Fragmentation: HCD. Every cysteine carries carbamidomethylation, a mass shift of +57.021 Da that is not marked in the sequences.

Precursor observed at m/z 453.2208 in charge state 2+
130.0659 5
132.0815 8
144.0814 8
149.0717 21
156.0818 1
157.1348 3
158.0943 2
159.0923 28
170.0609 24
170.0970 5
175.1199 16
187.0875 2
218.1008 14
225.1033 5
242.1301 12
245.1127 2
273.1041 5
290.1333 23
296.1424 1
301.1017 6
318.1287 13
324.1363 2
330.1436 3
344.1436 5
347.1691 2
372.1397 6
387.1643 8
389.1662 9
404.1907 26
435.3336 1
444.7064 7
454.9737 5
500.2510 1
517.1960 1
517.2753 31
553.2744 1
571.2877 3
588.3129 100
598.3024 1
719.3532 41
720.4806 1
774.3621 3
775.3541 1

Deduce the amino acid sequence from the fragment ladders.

The uncharged mass of the precursor at m/z 453.2208 (2+) is 904.427 Da.

The y ions, taken from the C-terminus, build up from water plus a proton (19.018):
y1 175.1199: +156.1021 = R
y3 347.1691: +172.0492 = a gap, perhaps D + G
y4 404.1907: +57.0216 = G
y5 517.2753: +113.0846 = L/I
y6 588.3129: +71.0376 = A
y7 719.3532: +131.0403 = M
From the final y ion to the whole peptide (MH+): 186.08 = W

b ions, from the N-terminus, starting at a proton (1.007):
b2 318.1287: +317.1214 = a gap, perhaps M + W
b3 389.1662: +71.0375 = A

These steps get as far as WMALG{172.0492}R, leaving the gaps open. Mass does not tell L from I, so L stands for either.

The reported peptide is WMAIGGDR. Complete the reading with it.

- GD: calculated 172.048, observed 172.0492
Calculated mass 904.423 Da; observed 904.427 Da.

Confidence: 99%
Fragment assignments:
- y(1)-17, 158.09
- imm(W), 159.09
- y(1), 175.12
- a(2), 290.13
- b(2), 318.13
- y(3)-17, 330.14
- y(3), 347.17
- y(4)-17, 387.16
- b(3), 389.17
- y(4), 404.19
- prec-17^2+, 444.71
- y(5)-17, 500.25
- y(5), 517.28
- y(6)-17, 571.29
- y(6), 588.31
- y(7), 719.35